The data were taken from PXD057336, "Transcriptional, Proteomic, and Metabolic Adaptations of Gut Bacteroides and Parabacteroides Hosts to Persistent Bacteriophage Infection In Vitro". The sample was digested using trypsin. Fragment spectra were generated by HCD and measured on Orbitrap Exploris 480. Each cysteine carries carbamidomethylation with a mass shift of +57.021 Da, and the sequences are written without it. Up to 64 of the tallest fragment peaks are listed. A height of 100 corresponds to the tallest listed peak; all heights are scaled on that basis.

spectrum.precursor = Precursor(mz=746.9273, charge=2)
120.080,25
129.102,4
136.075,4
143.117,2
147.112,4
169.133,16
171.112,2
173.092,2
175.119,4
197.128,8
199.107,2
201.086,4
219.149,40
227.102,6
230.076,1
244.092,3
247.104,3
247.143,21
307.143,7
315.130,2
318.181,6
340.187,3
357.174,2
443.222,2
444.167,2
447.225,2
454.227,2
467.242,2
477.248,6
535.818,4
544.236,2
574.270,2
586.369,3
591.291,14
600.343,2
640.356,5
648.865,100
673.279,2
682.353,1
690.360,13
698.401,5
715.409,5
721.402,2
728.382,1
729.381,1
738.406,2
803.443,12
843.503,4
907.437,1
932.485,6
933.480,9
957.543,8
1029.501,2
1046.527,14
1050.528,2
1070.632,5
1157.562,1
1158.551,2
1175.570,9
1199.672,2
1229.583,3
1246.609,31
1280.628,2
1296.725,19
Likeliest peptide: PVPELNKEVQAIR
Posterior probability: 99%
Precursor error: -0.6 ppm | Bond coverage: 9 of 12 | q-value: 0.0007 | Precursor neutral mass: 1491.840 Da | Peptide ends: one end was not made by the enzyme
Identified fragments: 648.87: y11(2+), 1296.73: y11, 169.13: a2, 197.13: b2, 957.54: y8, 640.36: y11-NH3(2+), 715.41: y6, 1070.63: y9, 698.40: y12(2+), 535.82: y9(2+), 175.12: y1, 843.50: y7, 340.19: internal-PEL, 586.37: y5, 600.34: y10(2+), 738.41: precursor-NH3(2+), 1199.67: y10, 454.23: internal-PELN, 357.17: internal-ELN